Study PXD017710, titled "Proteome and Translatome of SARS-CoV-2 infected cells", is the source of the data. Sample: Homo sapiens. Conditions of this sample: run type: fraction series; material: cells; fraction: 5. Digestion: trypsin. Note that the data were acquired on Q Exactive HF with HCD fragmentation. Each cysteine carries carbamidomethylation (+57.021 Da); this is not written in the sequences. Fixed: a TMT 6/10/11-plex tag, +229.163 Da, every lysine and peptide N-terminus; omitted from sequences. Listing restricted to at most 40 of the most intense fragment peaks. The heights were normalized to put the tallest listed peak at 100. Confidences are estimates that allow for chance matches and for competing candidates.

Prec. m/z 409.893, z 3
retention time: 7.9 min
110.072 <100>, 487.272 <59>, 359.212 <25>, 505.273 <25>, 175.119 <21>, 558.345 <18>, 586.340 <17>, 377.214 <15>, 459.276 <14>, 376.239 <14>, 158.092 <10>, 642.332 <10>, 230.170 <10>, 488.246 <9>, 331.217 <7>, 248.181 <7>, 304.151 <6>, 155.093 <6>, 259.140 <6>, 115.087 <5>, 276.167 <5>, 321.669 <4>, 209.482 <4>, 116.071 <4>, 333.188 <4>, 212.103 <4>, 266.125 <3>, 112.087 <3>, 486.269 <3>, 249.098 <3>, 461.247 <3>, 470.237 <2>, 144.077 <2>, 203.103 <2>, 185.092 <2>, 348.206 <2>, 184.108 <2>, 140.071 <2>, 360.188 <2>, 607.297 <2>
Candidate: EQVHQTTR
Reliability: very high, 99%
Other possibilities: none
PTMs: only the fixed ones
Chemical formula: C48[13C]4H87N16[15N]O17
Monoisotopic mass: 1226.6570 Da
Bonds covered: 7 of 7
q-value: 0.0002
Organism: Homo sapiens
Measured neutral mass: 1226.657 Da
Order taken from the database: none
Annotation:
m/z 110.072: imm(H)
m/z 112.087: imm(R-NH3)
m/z 158.092: y1-NH3
m/z 175.119: y1
m/z 185.092: TT-H2O internal
m/z 203.103: TT internal
m/z 230.170: intact tag
m/z 259.140: y2-NH3
m/z 266.125: HQ internal
m/z 276.167: y2
m/z 321.669: y5++
m/z 331.217: a1
m/z 359.212: b1
m/z 360.188: y3-NH3
m/z 377.214: y3
m/z 459.276: a2
m/z 487.272: b2
m/z 488.246: y4-NH3
m/z 505.273: y4
m/z 558.345: a3
m/z 586.340: b3
m/z 642.332: y5